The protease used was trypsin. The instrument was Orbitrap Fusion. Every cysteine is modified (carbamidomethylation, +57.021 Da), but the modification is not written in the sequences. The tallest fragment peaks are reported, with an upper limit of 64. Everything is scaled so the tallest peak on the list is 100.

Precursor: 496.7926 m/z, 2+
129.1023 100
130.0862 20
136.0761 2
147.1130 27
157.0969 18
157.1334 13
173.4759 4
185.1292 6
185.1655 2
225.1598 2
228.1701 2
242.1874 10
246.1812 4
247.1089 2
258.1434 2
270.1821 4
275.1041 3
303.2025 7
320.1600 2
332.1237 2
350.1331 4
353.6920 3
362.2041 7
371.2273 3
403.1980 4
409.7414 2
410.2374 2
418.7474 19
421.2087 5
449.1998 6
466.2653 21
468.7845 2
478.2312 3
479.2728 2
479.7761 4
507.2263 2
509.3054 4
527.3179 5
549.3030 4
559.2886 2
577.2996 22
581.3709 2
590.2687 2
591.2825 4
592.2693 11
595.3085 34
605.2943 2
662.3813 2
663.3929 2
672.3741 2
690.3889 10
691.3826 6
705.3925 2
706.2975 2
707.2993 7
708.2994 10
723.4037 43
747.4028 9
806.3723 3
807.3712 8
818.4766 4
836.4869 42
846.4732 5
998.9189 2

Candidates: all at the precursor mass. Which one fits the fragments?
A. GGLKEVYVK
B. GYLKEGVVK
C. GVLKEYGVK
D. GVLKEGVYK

Answer: C, GVLKEYGVK.

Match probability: 99%
Annotated peaks: y1 147.1130, y2 246.1812, y3 303.2025, y4 466.2653, y5 595.3085, y6 723.4037, y6++ 362.2041, y7 836.4869, y7++ 418.7474, b2 157.0969, b3 270.1821, b5 527.3179, b6 690.3889, b7 747.4028, b8 846.4732, y1-NH3 130.0862, y2-H2O 228.1701, y5-H2O 577.2996, y6-H2O 705.3925, y6-NH3++ 353.6920, y7-H2O 818.4766, y7-H2O++ 409.7414, y7-NH3++ 410.2374, b5-H2O 509.3054, b6-H2O 672.3741, a2 129.1023, a3 242.1874, KE internal 258.1434, YGV internal 320.1600, EYG-H2O internal 332.1237, EYG internal 350.1331, LKE internal 371.2273, KEY-H2O internal 403.1980, KEY internal 421.2087, EYGV internal 449.1998, KEYG internal 478.2312, immonium Y 136.0761